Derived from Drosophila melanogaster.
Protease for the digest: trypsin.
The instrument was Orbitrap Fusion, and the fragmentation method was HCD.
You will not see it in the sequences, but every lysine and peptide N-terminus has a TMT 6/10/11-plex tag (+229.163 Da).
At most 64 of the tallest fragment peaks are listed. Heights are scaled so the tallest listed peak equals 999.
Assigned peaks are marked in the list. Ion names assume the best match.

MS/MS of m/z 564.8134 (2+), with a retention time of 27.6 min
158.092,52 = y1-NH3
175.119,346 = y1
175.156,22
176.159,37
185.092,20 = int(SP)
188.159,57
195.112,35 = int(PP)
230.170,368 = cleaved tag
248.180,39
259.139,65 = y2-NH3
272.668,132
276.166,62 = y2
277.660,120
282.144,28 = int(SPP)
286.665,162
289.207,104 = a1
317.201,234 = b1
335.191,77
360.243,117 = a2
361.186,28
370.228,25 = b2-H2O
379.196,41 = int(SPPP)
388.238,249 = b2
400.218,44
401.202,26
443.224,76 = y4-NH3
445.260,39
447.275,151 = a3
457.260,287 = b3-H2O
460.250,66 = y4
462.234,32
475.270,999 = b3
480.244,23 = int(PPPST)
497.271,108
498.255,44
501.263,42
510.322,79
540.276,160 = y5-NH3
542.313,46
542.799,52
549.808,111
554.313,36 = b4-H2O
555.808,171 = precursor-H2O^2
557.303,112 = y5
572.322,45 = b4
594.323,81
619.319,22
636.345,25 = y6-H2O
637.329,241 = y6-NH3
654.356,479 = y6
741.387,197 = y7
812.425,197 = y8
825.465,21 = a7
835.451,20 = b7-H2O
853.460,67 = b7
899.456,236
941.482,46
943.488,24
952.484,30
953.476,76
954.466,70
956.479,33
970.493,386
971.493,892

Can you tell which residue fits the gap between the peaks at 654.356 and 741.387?
The interval measures 87.031 and matches serine (S), residue mass 87.032.

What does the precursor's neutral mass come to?
First m/z − 1.00728, then × 2: 1127.612 Da.

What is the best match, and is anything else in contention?
1) SASPPPSTR [99%]

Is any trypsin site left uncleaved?
None were missed.

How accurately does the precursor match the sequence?
By calculation the m/z is 564.8142, which means an error of -1.4 ppm.

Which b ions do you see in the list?
b1, b2, b3, b4 and b7.

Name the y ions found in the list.
y1, y2, y4, y5, y6, y7 and y8.